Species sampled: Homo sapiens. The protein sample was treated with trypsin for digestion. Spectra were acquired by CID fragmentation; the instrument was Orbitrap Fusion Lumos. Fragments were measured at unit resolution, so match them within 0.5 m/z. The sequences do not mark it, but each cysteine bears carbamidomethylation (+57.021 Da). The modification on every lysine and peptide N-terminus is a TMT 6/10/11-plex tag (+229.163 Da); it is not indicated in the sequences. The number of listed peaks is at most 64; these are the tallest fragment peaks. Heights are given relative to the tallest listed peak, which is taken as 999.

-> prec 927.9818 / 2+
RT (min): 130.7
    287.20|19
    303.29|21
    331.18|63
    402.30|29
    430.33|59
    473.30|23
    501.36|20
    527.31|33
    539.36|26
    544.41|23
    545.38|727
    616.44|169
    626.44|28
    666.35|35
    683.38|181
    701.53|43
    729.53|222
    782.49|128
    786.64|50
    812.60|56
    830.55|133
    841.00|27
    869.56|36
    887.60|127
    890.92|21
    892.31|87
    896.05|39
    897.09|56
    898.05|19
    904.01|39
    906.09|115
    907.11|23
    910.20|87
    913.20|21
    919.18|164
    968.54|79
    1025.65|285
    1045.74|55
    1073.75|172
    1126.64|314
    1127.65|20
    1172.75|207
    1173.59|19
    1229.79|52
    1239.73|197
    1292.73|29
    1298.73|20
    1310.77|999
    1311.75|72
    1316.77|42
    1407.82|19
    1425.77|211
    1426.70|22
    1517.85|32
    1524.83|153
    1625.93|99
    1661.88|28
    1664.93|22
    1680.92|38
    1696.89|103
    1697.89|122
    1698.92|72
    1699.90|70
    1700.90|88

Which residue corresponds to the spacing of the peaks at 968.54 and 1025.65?
The spacing comes out at 57.11. That corresponds to glycine (G), residue mass 57.02.

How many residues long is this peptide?
Length: 15 residues.

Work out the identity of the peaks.
1310.77 = y12, 545.38 = b3, 1126.64 = y10, 1025.65 = y9, 729.53 = b5, 1425.77 = y13, 1172.75 = b9, 1239.73 = y11, 683.38 = y6, 1073.75 = b8, 616.44 = b4, 919.18 = prec-H2O 2+, 1524.83 = y14, 830.55 = b6, 782.49 = y7, 887.60 = b7, 968.54 = y8, 1311.75 = y12 13C, 331.18 = b1, 430.33 = b2, 812.60 = b6-H2O, 1045.74 = a8, 1229.79 = b10, 701.53 = a5, 1316.77 = b11, 1680.92 = b14, 869.56 = b7-H2O, 666.35 = y6-NH3, 527.31 = b3-H2O, 1517.85 = b13, 1292.73 = y12-H2O, 402.30 = a2, 626.44 = y5, 539.36 = y4, 1426.70 = y13 13C, 303.29 = a1, 1298.73 = b11-H2O, 1127.65 = y10 13C, 1173.59 = b9 13C, 1407.82 = y13-H2O

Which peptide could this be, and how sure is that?
TVDALTGWVGSSNYR [very strong]

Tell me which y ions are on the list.
y4, y5, y6, y7, y8, y9, y10, y11, y12, y13 and y14.